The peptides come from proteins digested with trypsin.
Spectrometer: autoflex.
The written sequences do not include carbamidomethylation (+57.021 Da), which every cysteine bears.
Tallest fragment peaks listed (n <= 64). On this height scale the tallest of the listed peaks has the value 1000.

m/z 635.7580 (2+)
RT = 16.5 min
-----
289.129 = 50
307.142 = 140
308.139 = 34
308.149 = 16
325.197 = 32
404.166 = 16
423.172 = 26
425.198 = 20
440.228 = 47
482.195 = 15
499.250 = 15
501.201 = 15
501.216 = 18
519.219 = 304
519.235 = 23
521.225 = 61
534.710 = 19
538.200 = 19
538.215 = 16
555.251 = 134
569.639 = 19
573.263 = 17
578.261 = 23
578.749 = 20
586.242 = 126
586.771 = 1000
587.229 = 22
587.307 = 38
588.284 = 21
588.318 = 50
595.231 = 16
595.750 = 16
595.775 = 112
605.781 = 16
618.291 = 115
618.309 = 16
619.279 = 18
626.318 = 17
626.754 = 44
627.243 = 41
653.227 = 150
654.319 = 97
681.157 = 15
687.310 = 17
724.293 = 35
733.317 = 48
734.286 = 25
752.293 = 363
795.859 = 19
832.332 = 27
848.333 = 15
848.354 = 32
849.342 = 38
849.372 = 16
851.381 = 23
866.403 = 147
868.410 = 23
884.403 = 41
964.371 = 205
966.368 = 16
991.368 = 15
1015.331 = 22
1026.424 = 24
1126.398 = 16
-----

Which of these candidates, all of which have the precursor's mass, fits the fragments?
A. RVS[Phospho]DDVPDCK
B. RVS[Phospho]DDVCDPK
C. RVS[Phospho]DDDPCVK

A, which is RVS[Phospho]DDVPDCK.

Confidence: secure
Ion assignments:
y2+	307.142
y4+	519.219
y5+	618.291
y6+	733.317
y7+	848.354
y8+	1015.331
b3+	423.172
b4+	538.200
b5+	653.227
b6+	752.293
b7+	849.342
b8+	964.371
y2-H2O+	289.129
y4-H2O+	501.216
b3-H3PO4+	325.197
b4-H3PO4+	440.228
b5-H3PO4+	555.251
b6-H3PO4+	654.319
b6-H2O+	734.286
b7-NH3+	832.332
b8-H3PO4+	866.403
b9-H3PO4+	1026.424
a6+	724.293
prec-H3PO4++	586.771
prec-H2O++	626.754
prec-NH3++	627.243